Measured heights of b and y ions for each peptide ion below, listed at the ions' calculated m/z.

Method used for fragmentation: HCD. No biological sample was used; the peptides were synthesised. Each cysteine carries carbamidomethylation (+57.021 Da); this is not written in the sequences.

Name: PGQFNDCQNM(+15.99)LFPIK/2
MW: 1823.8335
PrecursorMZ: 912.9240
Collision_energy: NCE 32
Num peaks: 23
147.113 230 y1
155.081 50 b2
260.197 100 y2
283.140 440 b3
357.250 999 y3
430.208 100 b4
504.318 260 y4
544.251 70 b5
617.402 60 y5
659.278 160 b6
764.438 30 y6
819.309 30 b7
878.480 40 y7
947.368 60 b8
1006.539 40 y8
1061.411 80 b9
1166.570 90 y9
1208.446 70 b10
1281.597 70 y10
1321.530 60 b11
1395.640 90 y11
1468.598 50 b12
1542.708 70 y12

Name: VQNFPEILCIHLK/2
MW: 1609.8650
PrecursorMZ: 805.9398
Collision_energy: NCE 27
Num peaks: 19
147.113 20 y1
228.134 360 b2
260.197 20 y2
342.177 350 b3
397.256 70 y3
489.246 180 b4
510.340 30 y4
561.821 140 y9(2+)
635.355 50 y10(2+)
670.370 80 y5
692.376 50 y11(2+)
756.406 30 y12(2+)
783.455 100 y6
828.425 10 b7
896.539 50 y7
1025.581 50 y8
1122.634 999 y9
1269.702 110 y10
1383.745 260 y11

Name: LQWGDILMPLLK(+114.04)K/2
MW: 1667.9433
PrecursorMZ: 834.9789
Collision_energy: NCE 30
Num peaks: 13
242.150 649 b2
389.251 140 y2
502.335 80 y3
600.278 70 b5
712.472 999 y5
714.408 200 y11(2+)
826.446 110 b7
843.512 450 y6
956.596 480 y7
1069.680 150 y8
1184.707 110 y9
1241.729 430 y10
1427.808 460 y11

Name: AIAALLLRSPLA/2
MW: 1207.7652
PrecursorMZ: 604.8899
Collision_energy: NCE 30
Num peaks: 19
185.128 669 b2
203.139 40 y2
256.166 849 b3
300.192 190 y3
327.203 759 b4
385.250 20 y7(2+)
387.224 180 y4
440.287 430 b5
441.792 50 y8(2+)
503.824 20 b10(2+)
543.325 430 y5
553.371 170 b6
656.409 879 y6
769.493 999 y7
822.556 280 b8
882.577 749 y8
909.588 270 b9
953.614 460 y9
1024.651 789 y10

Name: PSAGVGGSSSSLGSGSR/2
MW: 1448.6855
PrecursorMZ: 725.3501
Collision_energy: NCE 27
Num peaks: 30
175.119 20 y1
185.092 130 b2
256.129 150 b3
313.151 320 b4
319.172 50 y3
406.204 30 y4
412.219 450 b5
463.226 130 y5
469.241 60 b6
519.744 20 y12(2+)
526.262 20 b7
569.278 20 y13(2+)
576.310 50 y6
597.789 40 y14(2+)
613.294 40 b8
633.308 190 y15(2+)
663.342 70 y7
676.824 70 y16(2+)
700.326 20 b9
750.374 90 y8
837.406 140 y9
874.390 10 b11
924.438 100 y10
981.460 240 y11
987.474 20 b12
1038.481 999 y12
1137.549 110 y13
1194.571 200 y14
1265.608 120 y15
1352.640 70 y16

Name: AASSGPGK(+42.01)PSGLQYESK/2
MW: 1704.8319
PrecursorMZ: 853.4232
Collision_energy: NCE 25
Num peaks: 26
147.113 10 y1
234.145 50 y2
363.187 30 y3
374.167 30 b5
526.251 50 y4
528.241 20 b7
654.309 40 y5
666.843 270 y12(2+)
695.354 150 y13(2+)
698.347 280 b8
738.870 90 y14(2+)
767.393 10 y6
782.386 100 y15(2+)
817.905 10 y16(2+)
824.415 40 y7
882.432 10 b10
911.447 10 y8
1008.500 999 y9
1052.537 20 b12
1178.605 30 y10
1180.596 20 b13
1235.627 20 y11
1332.679 100 y12
1343.659 20 b14
1389.701 30 y13
1472.702 20 b15

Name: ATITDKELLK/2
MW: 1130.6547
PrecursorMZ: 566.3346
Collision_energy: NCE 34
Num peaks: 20
147.113 440 y1
173.092 390 b2
260.197 170 y2
286.176 20 b3
373.226 20 y6(2+)
373.281 170 y3
387.224 70 b4
423.750 250 y7(2+)
480.292 370 y8(2+)
502.251 20 b5
502.324 150 y4
530.816 240 y9(2+)
630.419 260 y5
745.445 310 y6
759.388 130 b7
846.493 999 y7
872.472 110 b8
959.577 310 y8
985.556 30 b9
1060.625 30 y9

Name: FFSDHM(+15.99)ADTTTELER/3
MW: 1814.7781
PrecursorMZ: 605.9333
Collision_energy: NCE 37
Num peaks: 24
175.119 609 y1
295.144 160 b2
304.162 210 y2
317.635 20 b5(2+)
374.695 10 y6(2+)
417.246 639 y3
484.184 30 b8(2+)
497.203 20 b4
534.708 20 b9(2+)
546.288 619 y4
634.262 120 b5
647.336 999 y5
660.298 150 y11(2+)
748.384 490 y6
761.328 90 y13(2+)
781.297 40 b6
834.862 30 y14(2+)
849.431 519 y7
852.334 30 b7
964.458 320 y8
967.361 100 b8
1035.495 569 y9
1068.409 30 b9
1182.531 120 y10

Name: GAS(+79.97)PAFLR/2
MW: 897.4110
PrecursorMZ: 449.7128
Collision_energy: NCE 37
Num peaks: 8
129.066 90 b2
175.119 440 y1
288.203 200 y2
296.064 70 b3
302.184 310 y5(2+)
435.271 999 y3
506.309 909 y4
603.361 789 y5

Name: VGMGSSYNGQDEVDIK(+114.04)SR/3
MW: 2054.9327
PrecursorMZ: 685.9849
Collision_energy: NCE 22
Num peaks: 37
157.097 100 b2
175.119 40 y1
262.151 220 y2
288.138 80 b3
309.190 110 y4(2+)
345.159 80 b4
366.704 80 y5(2+)
416.238 160 y6(2+)
432.191 60 b5
480.759 30 y7(2+)
504.289 440 y3
519.223 40 b6
538.273 90 y8(2+)
602.302 30 y9(2+)
617.373 250 y4
630.813 130 y10(2+)
682.286 50 b7
687.834 200 y11(2+)
732.400 999 y5
769.366 220 y12(2+)
796.329 90 b8
812.882 330 y13(2+)
831.468 360 y6
856.398 290 y14(2+)
884.908 889 y15(2+)
897.902 30 b16(2+)
941.418 50 b17(2+)
950.429 250 y16(2+)
960.511 120 y7
978.939 589 y17(2+)
981.409 80 b10
1075.538 190 y8
1096.436 120 b11
1225.479 230 b12
1260.618 50 y10
1324.547 40 b13
1439.574 80 b14

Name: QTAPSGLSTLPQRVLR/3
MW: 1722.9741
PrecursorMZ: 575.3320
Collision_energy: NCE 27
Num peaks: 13
175.119 20 y1
230.114 110 b2
301.151 40 b3
384.746 10 y6(2+)
441.288 20 y7(2+)
491.811 50 y8(2+)
535.327 200 y9(2+)
591.870 50 y10(2+)
620.380 210 y11(2+)
663.896 260 y12(2+)
712.423 999 y13(2+)
747.941 549 y14(2+)
798.465 100 y15(2+)